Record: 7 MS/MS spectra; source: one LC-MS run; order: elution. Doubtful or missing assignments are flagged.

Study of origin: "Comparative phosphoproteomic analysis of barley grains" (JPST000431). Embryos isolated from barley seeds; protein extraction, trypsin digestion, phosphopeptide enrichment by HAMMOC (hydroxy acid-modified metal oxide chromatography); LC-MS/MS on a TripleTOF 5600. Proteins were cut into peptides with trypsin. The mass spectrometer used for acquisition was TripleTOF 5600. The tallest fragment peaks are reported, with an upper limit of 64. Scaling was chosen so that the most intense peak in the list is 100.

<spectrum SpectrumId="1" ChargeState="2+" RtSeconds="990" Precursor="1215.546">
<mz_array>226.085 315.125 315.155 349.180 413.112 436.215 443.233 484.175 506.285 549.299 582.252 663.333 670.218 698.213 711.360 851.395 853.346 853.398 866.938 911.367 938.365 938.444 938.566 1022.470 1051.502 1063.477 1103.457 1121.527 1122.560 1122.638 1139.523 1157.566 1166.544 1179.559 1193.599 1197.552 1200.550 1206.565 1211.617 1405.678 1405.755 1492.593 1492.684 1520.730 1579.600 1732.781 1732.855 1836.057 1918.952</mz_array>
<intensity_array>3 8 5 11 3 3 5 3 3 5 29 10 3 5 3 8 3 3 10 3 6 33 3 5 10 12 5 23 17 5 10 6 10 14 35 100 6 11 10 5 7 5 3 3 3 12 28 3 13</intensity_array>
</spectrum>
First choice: S[+79.9663]SSAVGEPDDLVAALSGMNLSSSR
Assignment confidence: 50%
Lower-ranked matches: SSS[+79.9663]AVGEPDDLVAALSGMNLSSSR, probability 25%; SS[+79.9663]SAVGEPDDLVAALSGMNLSSSR, probability 20%
Same sequence; the site is what is uncertain.
Assignments, assuming the first: 1193.599 = y12, 938.444 = y9, 1732.855 = y17, 1122.560 = y11, 1918.952 = y19, 349.180 = y3, 1206.565 = precursor-H2O++, 663.333 = y6, 1051.502 = y10, 1139.523 = b12-H3PO4, 866.938 = y17++, 1166.544 = precursor-H3PO4++, 315.125 = b4-H3PO4, 851.395 = y8, 1405.755 = y14, 549.299 = y5, 436.215 = y4, 413.112 = b4, 1492.684 = b15

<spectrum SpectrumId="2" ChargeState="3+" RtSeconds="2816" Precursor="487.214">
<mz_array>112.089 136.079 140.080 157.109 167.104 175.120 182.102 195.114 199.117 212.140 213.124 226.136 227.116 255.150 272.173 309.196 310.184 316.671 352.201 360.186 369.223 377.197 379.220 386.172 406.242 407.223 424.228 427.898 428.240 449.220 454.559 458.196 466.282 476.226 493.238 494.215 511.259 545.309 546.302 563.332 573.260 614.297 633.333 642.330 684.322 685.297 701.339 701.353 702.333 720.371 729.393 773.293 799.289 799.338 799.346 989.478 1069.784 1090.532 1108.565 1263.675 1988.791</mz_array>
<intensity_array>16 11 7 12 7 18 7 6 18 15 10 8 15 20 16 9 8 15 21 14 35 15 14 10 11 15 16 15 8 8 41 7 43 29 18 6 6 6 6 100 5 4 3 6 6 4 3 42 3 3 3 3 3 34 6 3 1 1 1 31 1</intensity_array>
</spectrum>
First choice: RS[+79.9663]YSRS[+79.9663]PPPPR
Assignment confidence: 50%
Lower-ranked matches: RSYS[+79.9663]RS[+79.9663]PPPPR, probability 45%
Same sequence; the site is what is uncertain.
Assignments, assuming the first: 563.332 = y5, 466.282 = y4, 454.559 = precursor-H3PO4+++, 369.223 = y3, 476.226 = b4-H3PO4, 352.201 = y3-NH3, 175.120 = y1, 112.089 = R-NH3 immonium, 272.173 = y2, 316.671 = b5-H3PO4++, 157.109 = y1-H2O, 195.114 = internal PP, 546.302 = y5-NH3

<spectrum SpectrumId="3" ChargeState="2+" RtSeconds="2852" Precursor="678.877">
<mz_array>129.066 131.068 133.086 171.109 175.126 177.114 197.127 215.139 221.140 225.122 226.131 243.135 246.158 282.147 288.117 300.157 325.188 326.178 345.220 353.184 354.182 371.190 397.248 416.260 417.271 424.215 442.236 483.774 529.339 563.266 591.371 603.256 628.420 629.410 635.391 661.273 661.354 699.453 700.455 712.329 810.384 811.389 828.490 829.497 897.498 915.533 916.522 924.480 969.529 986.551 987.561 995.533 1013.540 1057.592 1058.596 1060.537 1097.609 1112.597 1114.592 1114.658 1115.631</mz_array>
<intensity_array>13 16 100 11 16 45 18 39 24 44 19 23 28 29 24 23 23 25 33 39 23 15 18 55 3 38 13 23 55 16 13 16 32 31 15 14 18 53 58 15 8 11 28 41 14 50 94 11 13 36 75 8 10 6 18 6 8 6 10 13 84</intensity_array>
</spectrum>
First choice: ELGAASEAVLAVAR
Assignment confidence: 99%
Assignments: 529.339 = y5, 416.260 = y4, 699.453 = y7, 915.533 = y9, 225.122 = b2-H2O, 353.184 = b4-H2O, 215.139 = a2, 424.215 = b5-H2O, 986.551 = y10, 345.220 = y3, 628.420 = y6, 282.147 = b3-H2O, 246.158 = y2, 828.490 = y8, 288.117 = internal ASE, 243.135 = b2, 300.157 = b3, 371.190 = b4, 897.498 = y9-H2O, 442.236 = b5, 129.066 = internal GA, 969.529 = y10-NH3, 810.384 = b9-H2O, 1097.609 = y12-NH3, 1057.592 = y11

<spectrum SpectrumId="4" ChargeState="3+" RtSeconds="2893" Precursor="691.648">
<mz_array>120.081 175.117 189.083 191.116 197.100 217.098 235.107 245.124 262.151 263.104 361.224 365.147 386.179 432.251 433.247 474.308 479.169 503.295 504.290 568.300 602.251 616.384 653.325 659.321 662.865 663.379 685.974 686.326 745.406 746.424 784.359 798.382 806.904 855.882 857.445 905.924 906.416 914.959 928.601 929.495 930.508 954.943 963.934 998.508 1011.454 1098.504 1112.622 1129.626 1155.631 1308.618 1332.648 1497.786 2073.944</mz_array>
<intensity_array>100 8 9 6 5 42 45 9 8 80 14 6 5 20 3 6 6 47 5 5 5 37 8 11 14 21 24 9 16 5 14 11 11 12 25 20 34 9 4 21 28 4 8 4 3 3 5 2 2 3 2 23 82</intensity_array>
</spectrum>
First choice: FDTDGDGRIS[+79.9663]PSELAAVSR
Assignment confidence: 85%
Lower-ranked matches: FDT[+79.9663]DGDGRISPSELAAVSR, probability 10%
Same sequence; the site is what is uncertain.
Assignments, assuming the first: 120.081 = F immonium, 263.104 = b2, 503.295 = y5, 235.107 = a2, 616.384 = y6, 685.974 = precursor-NH3+++, 929.495 = y9, 905.924 = y17++, 432.251 = y4, 745.406 = y7, 662.865 = y13-H3PO4++, 361.224 = y3, 245.124 = y2-NH3, 175.117 = y1, 262.151 = y2, 479.169 = b4, 386.179 = internal GDGR, 998.508 = y10-H3PO4

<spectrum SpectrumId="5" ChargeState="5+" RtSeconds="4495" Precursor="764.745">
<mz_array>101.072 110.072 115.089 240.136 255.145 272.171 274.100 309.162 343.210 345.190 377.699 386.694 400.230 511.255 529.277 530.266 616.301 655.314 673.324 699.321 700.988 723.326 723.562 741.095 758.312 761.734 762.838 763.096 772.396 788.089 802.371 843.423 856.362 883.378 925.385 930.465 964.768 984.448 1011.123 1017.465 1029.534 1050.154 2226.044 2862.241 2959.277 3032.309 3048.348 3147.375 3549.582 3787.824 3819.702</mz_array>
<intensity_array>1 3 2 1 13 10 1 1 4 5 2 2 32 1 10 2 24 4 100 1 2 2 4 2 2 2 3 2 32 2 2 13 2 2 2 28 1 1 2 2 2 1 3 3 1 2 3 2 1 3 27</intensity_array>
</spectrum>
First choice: TSRPTSS[+79.9663]HSSRPNSAHSSRPGS[+79.9663]PGSQVSAVGSEGAPR
Assignment confidence: 5%
Lower-ranked matches: TSRPTS[+79.9663]SHSSRPNSAHSSRPGS[+79.9663]PGSQVSAVGSEGAPR, probability 5%; TSRPTSSHSS[+79.9663]RPNSAHSSRPGS[+79.9663]PGSQVSAVGSEGAPR, probability 5%; TSRPTSSHS[+79.9663]SRPNSAHSSRPGS[+79.9663]PGSQVSAVGSEGAPR, probability 5%
Same sequence; the site is what is uncertain.
Assignments, assuming the first: 673.324 = y7, 772.396 = y8, 400.230 = y4, 930.465 = y10, 3819.702 = precursor, 616.301 = y6, 843.423 = y9, 255.145 = y2-NH3, 529.277 = y5, 272.171 = y2, 345.190 = b3, 655.314 = y7-H2O, 343.210 = y3, 110.072 = H immonium, 3048.348 = b29, 377.699 = y8-H2O++, 386.694 = y8++, 3147.375 = b30, 1029.534 = y11, 700.988 = b19+++, 2959.277 = b28-H2O, 101.072 = Q immonium, 511.255 = y5-H2O

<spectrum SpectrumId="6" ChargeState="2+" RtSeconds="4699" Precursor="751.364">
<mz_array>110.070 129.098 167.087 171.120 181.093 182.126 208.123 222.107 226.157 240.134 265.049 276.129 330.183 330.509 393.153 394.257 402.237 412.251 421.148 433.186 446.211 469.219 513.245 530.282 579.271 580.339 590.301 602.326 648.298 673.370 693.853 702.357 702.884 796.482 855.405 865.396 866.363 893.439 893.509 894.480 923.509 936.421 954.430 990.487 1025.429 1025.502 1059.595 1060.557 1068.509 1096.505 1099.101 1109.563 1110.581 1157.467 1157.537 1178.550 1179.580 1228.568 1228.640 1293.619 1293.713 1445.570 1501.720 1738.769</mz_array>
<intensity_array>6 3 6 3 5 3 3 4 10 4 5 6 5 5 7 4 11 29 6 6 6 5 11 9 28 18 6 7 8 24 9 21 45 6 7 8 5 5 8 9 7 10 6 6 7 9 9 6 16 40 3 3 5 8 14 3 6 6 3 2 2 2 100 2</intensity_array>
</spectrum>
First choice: KPS[+79.9663]GEHIAAEAGVR
Assignment confidence: 90%
Assignments: 1501.720 = precursor, 673.370 = y7, 226.157 = b2, 393.153 = b3, 923.509 = y9, 602.326 = y6, 110.070 = H immonium, 1109.563 = y11

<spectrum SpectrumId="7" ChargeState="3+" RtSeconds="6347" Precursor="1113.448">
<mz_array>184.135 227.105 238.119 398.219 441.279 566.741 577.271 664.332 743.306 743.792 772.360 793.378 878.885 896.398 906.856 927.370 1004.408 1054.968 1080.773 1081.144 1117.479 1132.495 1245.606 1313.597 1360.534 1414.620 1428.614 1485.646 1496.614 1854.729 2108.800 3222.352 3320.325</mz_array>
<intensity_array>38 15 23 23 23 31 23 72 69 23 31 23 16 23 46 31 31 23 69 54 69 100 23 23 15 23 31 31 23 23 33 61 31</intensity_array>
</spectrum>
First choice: FLHASTDSEEGANS[+79.9663]PTEATT[+79.9663]PNQESTEEAK
Assignment confidence: 25%
Lower-ranked matches: FLHASTDSEEGANS[+79.9663]PTEAT[+79.9663]TPNQESTEEAK, probability 20%; FLHASTDSEEGANS[+79.9663]PT[+79.9663]EATTPNQESTEEAK, probability 5%
Same sequence; the site is what is uncertain.
Assignments, assuming the first: 1132.495 = y10, 743.306 = y13++, 1117.479 = b10, 1080.773 = precursor-H3PO4+++, 772.360 = b7, 927.370 = b17++, 1004.408 = b19-H2O++, 1428.614 = b14-H3PO4, 398.219 = b3, 577.271 = y5